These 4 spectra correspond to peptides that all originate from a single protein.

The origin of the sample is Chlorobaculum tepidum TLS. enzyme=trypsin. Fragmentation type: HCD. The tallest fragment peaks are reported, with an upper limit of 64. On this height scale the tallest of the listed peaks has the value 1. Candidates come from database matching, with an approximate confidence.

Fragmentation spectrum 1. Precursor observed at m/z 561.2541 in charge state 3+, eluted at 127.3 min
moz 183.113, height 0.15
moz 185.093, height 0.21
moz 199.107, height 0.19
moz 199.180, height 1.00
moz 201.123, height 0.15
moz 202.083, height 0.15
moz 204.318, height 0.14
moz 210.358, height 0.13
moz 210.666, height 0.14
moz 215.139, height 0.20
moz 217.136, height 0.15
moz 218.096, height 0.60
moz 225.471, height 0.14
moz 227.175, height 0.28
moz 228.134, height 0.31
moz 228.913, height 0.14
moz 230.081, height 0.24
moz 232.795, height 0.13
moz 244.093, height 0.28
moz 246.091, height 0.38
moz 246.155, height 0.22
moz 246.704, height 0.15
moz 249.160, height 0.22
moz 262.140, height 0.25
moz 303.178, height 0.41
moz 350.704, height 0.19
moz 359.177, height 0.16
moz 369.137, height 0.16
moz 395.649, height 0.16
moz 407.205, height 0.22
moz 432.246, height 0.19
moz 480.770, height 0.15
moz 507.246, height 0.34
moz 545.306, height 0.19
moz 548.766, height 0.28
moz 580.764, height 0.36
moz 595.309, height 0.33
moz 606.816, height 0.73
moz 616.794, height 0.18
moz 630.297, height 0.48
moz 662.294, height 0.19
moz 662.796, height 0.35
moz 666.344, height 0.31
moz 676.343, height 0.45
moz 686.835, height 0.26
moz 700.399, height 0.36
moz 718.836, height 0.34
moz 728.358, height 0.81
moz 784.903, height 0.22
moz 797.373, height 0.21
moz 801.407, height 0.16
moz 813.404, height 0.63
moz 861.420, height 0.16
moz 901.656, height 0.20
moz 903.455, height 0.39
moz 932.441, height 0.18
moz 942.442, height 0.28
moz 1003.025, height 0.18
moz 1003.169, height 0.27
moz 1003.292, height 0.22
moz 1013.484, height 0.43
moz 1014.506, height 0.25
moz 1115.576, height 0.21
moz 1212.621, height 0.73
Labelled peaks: 303.178 -> y2, 545.306 -> y4, 676.343 -> y5, 813.404 -> y6, 407.205 -> y6 2+, 942.442 -> y7, 1013.484 -> y8, 507.246 -> y8 2+, 580.764 -> y9 2+, 662.294 -> y10 2+, 718.836 -> y11 2+, 246.091 -> b2, 359.177 -> b3, 548.766 -> y9-CH4SO 2+, 630.297 -> y10-CH4SO 2+, 686.835 -> y11-CH4SO 2+, 218.096 -> a2
Peptide call: NMIYM(+15.99)AEHMIEQR - near certain

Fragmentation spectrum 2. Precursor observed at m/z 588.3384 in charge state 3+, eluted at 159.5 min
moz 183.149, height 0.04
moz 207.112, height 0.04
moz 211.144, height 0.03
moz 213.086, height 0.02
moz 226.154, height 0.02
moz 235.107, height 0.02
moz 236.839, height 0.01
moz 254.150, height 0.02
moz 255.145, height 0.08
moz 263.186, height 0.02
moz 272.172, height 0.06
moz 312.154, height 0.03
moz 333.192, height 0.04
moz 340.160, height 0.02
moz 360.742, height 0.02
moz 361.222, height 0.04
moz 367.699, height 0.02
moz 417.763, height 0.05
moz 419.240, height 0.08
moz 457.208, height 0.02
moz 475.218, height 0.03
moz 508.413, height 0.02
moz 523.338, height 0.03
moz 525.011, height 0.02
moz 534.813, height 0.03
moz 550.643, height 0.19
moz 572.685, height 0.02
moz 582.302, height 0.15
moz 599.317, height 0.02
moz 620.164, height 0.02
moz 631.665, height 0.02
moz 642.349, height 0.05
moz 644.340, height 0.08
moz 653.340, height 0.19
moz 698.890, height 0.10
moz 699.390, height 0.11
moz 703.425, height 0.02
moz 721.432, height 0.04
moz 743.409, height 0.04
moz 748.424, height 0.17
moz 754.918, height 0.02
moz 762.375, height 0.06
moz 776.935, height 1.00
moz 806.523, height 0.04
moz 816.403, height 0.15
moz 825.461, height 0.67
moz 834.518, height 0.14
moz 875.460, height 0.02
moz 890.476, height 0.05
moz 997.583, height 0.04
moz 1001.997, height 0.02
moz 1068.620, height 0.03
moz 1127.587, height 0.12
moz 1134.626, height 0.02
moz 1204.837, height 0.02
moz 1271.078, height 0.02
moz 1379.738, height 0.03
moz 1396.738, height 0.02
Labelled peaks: 272.172 -> y2, 419.240 -> y3, 582.302 -> y4, 653.340 -> y5, 816.403 -> y6, 1127.587 -> y9, 642.349 -> y10 2+, 698.890 -> y11 2+, 748.424 -> y12 2+, 776.935 -> y13 2+, 825.461 -> y14 2+, 550.643 -> y14 3+, 211.144 -> b2, 834.518 -> b8, 417.763 -> b8 2+, 255.145 -> y2-NH3, 1379.738 -> y11-NH3, 183.149 -> a2, 806.523 -> a8, 207.112 -> int YA-CO, 235.107 -> int YA, 254.150 -> int PGV, 523.338 -> int PGVLR, 699.390 -> y11 2+ isotope
Peptide call: IPGVLRPTIYAYFPR - near certain

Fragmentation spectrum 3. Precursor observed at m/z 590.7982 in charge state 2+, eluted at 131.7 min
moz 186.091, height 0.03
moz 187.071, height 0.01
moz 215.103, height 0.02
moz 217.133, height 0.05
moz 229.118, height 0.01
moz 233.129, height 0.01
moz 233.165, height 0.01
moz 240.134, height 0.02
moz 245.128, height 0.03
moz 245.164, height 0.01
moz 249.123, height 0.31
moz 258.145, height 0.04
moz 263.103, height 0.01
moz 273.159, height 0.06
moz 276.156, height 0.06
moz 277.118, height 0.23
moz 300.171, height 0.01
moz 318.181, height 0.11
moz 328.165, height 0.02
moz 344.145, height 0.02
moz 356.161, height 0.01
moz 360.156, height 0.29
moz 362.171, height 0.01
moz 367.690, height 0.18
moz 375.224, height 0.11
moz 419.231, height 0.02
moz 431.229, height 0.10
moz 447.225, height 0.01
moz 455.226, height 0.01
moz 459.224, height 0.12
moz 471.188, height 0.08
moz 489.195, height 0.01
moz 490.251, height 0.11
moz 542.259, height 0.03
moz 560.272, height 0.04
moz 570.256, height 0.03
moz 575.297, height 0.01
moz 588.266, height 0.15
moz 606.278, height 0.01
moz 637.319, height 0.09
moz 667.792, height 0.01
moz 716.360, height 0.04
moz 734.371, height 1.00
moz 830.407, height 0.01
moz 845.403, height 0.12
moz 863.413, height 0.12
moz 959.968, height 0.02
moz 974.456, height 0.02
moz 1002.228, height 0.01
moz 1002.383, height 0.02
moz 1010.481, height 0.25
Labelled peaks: 276.156 -> y2, 375.224 -> y3, 490.251 -> y4, 637.319 -> y5, 734.371 -> y6, 367.690 -> y6 2+, 863.413 -> y7, 1010.481 -> y8, 318.181 -> b3, 447.225 -> b4, 258.145 -> y2-H2O, 716.360 -> y6-H2O, 845.403 -> y7-H2O, 300.171 -> b3-H2O, 419.231 -> a4, 215.103 -> int DV, 217.133 -> int PF-CO, 229.118 -> int VE, 245.128 -> int PF, 249.123 -> int FE-CO, 263.103 -> int FD, 277.118 -> int FE, 344.145 -> int DVE, 360.156 -> int PFD, 362.171 -> int FDV, 459.224 -> int PFDV, 489.195 -> int EPFD, 588.266 -> int PFDVE
Peptide call: GIFEPFDVEK - near certain

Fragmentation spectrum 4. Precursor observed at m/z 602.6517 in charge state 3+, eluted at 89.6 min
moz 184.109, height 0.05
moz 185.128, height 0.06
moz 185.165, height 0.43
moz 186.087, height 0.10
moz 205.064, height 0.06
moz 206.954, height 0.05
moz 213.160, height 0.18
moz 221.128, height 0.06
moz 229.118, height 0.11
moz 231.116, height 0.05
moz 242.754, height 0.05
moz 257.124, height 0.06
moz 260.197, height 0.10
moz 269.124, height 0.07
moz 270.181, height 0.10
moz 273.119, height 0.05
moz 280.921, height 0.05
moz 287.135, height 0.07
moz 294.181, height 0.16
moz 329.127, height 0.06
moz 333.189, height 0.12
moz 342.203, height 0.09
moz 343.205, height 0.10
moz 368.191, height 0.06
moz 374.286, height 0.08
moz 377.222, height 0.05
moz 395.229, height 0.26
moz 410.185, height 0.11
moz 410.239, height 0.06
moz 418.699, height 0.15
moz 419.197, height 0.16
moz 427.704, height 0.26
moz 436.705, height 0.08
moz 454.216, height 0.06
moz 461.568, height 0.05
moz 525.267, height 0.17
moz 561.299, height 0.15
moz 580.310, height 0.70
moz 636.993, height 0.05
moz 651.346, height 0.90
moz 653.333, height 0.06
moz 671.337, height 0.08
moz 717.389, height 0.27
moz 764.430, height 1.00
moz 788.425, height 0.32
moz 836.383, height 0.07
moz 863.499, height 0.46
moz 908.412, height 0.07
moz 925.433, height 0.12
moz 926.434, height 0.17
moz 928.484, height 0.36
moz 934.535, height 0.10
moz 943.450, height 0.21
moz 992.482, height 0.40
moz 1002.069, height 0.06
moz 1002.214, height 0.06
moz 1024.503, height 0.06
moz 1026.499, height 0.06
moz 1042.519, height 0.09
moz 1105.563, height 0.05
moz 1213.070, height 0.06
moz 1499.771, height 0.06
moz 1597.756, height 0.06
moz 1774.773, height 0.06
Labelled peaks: 294.181 -> y2, 395.229 -> y3, 580.310 -> y5, 651.346 -> y6, 764.430 -> y7, 863.499 -> y8, 934.535 -> y9, 671.337 -> b6, 436.705 -> b8 2+, 943.450 -> b9, 1042.519 -> b10, 377.222 -> y3-H2O, 410.239 -> b4-H2O, 525.267 -> b5-H2O, 427.704 -> b8-H2O 2+, 925.433 -> b9-H2O, 1024.503 -> b10-H2O, 185.128 -> int LA, 185.165 -> int VL-CO, 186.087 -> int GQ, 213.160 -> int VL, 229.118 -> int LD, 257.124 -> int AGQ, 269.124 -> int GQT-H2O, 273.119 -> int NSA, 287.135 -> int GQT
Peptide call: EGKLDQNSAVLAGQTFK - near certain

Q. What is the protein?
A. Phosphate acyltransferase (plsX, Q8KAP3).

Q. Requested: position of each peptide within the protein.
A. IPGVLRPTIYAYFPR (112-126), EGKLDQNSAVLAGQTFK (256-272), GIFEPFDVEK (273-282), NMIYMAEHMIEQR (309-321).

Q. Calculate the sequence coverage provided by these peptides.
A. Sequence coverage is 17% (55 of 331 residues).